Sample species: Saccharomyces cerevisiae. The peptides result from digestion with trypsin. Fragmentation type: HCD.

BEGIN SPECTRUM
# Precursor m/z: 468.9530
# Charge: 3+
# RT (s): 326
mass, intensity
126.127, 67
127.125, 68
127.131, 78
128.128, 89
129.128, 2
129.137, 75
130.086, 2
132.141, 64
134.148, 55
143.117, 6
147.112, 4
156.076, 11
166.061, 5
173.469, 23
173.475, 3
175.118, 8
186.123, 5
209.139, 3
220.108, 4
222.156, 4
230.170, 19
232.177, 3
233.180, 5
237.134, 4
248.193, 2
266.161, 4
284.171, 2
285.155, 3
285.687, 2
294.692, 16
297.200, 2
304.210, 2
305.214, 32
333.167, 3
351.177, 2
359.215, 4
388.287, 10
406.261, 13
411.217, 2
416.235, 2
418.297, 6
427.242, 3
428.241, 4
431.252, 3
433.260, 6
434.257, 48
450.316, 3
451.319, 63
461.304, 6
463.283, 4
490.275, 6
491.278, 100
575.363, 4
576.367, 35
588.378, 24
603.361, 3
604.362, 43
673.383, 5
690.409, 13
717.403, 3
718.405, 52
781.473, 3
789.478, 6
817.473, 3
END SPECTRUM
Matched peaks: {"y1": 451.319, "y2": 588.378, "y2(2+)": 294.692, "b1": 434.257, "b2": 491.278, "b3": 604.362, "b4": 718.405, "b5": 817.473, "a1": 406.261, "a3": 576.367, "a4": 690.409, "a5": 789.478, "internal-GIN": 285.155, "internal-NVH": 351.177, "tag ion": 305.214}
Call: (+304.21)-EGINVHK(+304.21)
ID confidence: 0.99
Matched intensity: 39% | Bond coverage: 6 of 6 | Species: Saccharomyces cerevisiae